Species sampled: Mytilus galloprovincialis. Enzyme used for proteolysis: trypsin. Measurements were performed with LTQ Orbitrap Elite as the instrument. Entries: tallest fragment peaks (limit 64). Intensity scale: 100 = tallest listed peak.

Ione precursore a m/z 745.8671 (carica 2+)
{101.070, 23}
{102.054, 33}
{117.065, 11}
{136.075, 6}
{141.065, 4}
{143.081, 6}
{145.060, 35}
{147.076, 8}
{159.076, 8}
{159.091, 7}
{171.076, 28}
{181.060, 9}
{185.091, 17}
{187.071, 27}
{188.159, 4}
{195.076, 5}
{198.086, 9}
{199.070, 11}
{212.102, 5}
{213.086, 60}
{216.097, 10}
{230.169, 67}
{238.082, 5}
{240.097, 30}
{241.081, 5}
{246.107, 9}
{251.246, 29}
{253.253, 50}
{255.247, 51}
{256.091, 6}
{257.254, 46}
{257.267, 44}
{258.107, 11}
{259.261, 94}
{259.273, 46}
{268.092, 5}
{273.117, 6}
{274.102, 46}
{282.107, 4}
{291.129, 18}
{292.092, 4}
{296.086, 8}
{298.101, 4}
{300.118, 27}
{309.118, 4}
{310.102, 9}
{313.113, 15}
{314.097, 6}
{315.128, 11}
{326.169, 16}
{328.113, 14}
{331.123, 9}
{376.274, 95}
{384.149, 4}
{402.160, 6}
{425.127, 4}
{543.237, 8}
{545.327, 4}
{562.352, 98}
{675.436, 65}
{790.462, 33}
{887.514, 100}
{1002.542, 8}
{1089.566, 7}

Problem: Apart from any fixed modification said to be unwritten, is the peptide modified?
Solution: Yes, the following: a TMT 6/10/11-plex tag on K11.

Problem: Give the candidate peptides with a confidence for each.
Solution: SGEQSDPDLWK(+229.16) 0.99

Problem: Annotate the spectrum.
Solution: 376.274 y1, 562.352 y2, 675.436 y3, 790.462 y4, 887.514 y5, 1002.542 y6, 1089.566 y7, 145.060 b2, 274.102 b3, 402.160 b4, 545.327 y2-NH3, 256.091 b3-H2O, 384.149 b4-H2O, 117.065 a2, 246.107 a3, 282.107 internal SDP-H2O, 300.118 internal SDP, 313.113 internal QSD-H2O, 315.128 internal GEQ, 326.169 internal PDL, 328.113 internal DPD, 331.123 internal QSD, 101.070 imm(Q), 102.054 imm(E), 159.091 imm(W), 230.169 cleaved tag

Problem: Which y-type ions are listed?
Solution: y1, y2, y3, y4, y5, y6 and y7.

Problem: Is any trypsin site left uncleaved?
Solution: Count: 0.

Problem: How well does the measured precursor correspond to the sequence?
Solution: The calculated m/z equals 745.8699; accordingly, the error equals -3.7 ppm.

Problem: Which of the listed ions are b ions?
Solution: b2, b3 and b4.